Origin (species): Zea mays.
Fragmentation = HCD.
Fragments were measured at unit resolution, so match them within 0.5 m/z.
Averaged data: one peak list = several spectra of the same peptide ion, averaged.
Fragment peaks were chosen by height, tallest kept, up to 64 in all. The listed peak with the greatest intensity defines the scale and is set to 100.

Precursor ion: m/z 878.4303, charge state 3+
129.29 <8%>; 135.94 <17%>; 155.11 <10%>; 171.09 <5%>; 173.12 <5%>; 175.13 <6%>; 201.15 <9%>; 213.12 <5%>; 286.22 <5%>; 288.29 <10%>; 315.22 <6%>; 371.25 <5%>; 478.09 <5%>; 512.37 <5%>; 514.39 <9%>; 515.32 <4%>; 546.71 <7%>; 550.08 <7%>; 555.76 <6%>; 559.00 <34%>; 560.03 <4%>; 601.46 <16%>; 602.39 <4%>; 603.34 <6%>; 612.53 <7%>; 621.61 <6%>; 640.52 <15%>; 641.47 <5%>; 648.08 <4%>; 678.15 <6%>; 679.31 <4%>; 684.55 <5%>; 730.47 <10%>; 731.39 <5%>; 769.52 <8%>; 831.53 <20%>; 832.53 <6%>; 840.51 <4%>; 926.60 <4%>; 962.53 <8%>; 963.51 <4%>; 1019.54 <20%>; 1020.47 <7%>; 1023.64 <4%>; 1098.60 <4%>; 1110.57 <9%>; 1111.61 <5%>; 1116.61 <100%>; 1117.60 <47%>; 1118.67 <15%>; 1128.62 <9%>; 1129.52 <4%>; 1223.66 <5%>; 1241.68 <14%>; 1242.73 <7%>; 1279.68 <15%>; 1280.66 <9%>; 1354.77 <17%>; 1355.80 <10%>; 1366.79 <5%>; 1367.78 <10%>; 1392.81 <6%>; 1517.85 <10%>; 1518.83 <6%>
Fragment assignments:
ion	m/z
y10	1116.61
y10 isotope	1117.60
y10++	559.00
y9	1019.54
y7	831.53
b14	1354.77
y5	601.46
y11	1279.68
y11++ or b6	640.52
b13	1241.68
b15	1517.85
y2	288.29
y6	730.47
b14 isotope	1355.80
b12-H2O	1110.57
b12	1128.62
y11 isotope	1280.66
y4	514.39
y8	962.53
b7	769.52
b13 isotope	1242.73
y9 isotope	1020.47
b13++	621.61
b15 isotope	1518.83
y12	1392.81
y7 isotope	832.53
b3	315.22
b14++	678.15
y1	175.13
b13-H2O	1223.66
y6 isotope	731.39
b12 isotope	1129.52
y8 isotope	963.51
b11-H2O	1023.64
y10-H2O	1098.60
y4 isotope	515.32
y5 isotope	602.39
Possible sequences: {"KADPDLEAGGSSLLYPGMTESPELR": "near certain"}
Theoretical neutral mass: 2632.2690 Da
Explained intensity: 73%